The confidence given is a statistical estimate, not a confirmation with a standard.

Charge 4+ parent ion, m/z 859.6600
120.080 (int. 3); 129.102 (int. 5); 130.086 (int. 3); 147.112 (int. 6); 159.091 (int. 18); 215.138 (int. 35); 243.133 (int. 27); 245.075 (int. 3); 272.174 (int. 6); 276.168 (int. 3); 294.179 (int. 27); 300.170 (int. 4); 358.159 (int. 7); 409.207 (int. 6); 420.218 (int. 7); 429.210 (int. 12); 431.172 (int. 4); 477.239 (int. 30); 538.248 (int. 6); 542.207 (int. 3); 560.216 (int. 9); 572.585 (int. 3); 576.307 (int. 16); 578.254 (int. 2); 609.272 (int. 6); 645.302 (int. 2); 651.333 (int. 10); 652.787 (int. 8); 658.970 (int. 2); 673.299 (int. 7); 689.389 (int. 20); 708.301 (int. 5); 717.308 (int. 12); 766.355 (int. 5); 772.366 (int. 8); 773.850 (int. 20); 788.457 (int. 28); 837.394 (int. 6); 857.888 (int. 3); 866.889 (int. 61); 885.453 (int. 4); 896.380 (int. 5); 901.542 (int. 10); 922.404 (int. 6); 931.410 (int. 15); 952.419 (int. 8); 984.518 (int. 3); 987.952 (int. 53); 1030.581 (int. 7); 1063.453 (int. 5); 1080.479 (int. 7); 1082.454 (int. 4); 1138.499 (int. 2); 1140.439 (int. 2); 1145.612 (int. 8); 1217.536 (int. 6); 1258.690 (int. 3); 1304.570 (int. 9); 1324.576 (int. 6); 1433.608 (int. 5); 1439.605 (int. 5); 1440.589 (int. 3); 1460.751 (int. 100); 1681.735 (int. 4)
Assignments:
y1+	147.11
y2+	294.18
y3+	409.21
y4+	538.25
y5+	651.33
y6+	766.36
y7+	837.39
y8+	952.42
y9+	1080.48
y10+	1217.54
y10++	609.27
y11+	1304.57
y11++	652.79
y12+	1433.61
y12++	717.31
y13++	773.85
y14++	866.89
y15++	931.41
y16++	987.95
y16+++	658.97
y1-H2O+	129.10
y1-NH3+	130.09
y2-H2O+	276.17
y9-NH3+	1063.45
y12-H2O++	708.30
y14-H2O++	857.89
y15-H2O++	922.40
int. IE-CO	215.14
int. IE	243.13
int. ED	245.08
int. WL-CO	272.17
int. WL	300.17
int. VEE	358.16
int. IEW	429.21
imm. F	120.08
imm. W	159.09
Proposed sequence: (+43.01)-DKETMEKAVEEKIEWLESHQDADIEDFK
Confidence in the match: fairly confident, 90%
Molecular formula: C148H227N37O55S
Calculated mass: 3434.5824 Da
Explained intensity: 58%
Bonds covered: 16 of 27
Species: Homo sapiens
Stretches of unproven order: D1-K12

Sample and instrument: The sample was taken from Homo sapiens. The method of fragmentation was HCD.